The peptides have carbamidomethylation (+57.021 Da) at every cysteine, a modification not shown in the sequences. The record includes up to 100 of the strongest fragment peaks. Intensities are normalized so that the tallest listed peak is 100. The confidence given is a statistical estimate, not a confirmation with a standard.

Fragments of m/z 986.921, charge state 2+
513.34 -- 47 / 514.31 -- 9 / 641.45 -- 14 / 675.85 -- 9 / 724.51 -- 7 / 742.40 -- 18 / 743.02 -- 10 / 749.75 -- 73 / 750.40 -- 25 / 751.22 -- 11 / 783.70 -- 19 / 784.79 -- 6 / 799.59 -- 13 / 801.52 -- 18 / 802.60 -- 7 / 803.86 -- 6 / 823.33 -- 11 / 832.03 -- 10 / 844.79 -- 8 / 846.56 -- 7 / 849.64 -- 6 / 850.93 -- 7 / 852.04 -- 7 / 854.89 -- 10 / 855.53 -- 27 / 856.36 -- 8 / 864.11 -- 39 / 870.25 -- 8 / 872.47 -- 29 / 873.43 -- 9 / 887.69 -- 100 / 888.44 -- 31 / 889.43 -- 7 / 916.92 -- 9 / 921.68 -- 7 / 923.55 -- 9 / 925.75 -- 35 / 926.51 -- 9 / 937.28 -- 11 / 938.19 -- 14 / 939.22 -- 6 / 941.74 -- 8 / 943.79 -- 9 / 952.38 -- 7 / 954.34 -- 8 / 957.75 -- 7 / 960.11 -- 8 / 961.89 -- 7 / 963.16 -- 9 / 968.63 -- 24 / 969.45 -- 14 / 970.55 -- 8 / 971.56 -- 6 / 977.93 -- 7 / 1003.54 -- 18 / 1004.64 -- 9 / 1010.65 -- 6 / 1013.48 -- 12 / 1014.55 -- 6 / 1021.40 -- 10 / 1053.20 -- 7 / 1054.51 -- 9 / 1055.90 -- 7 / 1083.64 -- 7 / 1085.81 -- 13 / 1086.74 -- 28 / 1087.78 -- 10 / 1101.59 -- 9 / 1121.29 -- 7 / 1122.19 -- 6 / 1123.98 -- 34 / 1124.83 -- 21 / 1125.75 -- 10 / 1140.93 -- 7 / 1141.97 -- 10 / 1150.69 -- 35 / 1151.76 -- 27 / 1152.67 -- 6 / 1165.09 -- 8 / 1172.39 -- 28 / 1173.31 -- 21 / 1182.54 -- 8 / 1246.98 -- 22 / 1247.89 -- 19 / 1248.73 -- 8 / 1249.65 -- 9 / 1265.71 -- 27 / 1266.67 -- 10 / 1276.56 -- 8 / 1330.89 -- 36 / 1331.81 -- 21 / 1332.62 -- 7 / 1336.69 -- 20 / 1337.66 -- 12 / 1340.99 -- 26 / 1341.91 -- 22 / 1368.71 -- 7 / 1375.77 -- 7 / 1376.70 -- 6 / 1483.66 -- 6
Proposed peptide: MDQDFADFMACKPGSPR (confidence 99%)
Elemental formula: C83H125N23O27S3
Calculated mass: 1971.8277 Da
Matched intensity: 30%
Bond coverage: 11 of 16
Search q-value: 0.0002
Protein: EGF-like domain-containing protein (CHLRE_11g483400v5, A0A2K3D8X4)
Measured neutral mass: 1971.827 Da
Matched peaks:
m/z 513.34: y5
m/z 514.31: y5 M+1
m/z 641.45: y6
m/z 742.40: y13^2
m/z 801.52: y7
m/z 802.60: y7 M+1
m/z 823.33: b7
m/z 864.11: y15^2
m/z 872.47: y8
m/z 873.43: y8 M+1
m/z 921.68: y16^2
m/z 952.38: b8-H2O
m/z 977.93: p-H2O^2
m/z 1003.54: y9
m/z 1004.64: y9 M+1
m/z 1101.59: b9
m/z 1150.69: y10
m/z 1151.76: y10 M+1
m/z 1172.39: b10
m/z 1173.31: b10 M+1
m/z 1265.71: y11
m/z 1266.67: y11 M+1
m/z 1336.69: y12
m/z 1337.66: y12 M+1
m/z 1483.66: y13

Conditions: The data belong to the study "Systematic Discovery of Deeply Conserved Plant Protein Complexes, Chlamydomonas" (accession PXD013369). Sample from Chlamydomonas reinhardtii. Sample conditions: run type: fraction series; strain: UTEX 2337 (cell wall-less); material: whole cells; extract: nuclear extract (CelLytic PN kit); method: size exclusion fractionation (BioSep-SEC-s4000), Orbitrap Fusion; fraction: 27. The protein sample was treated with trypsin for digestion. Fragments were measured at unit resolution, so match them within 0.5 m/z.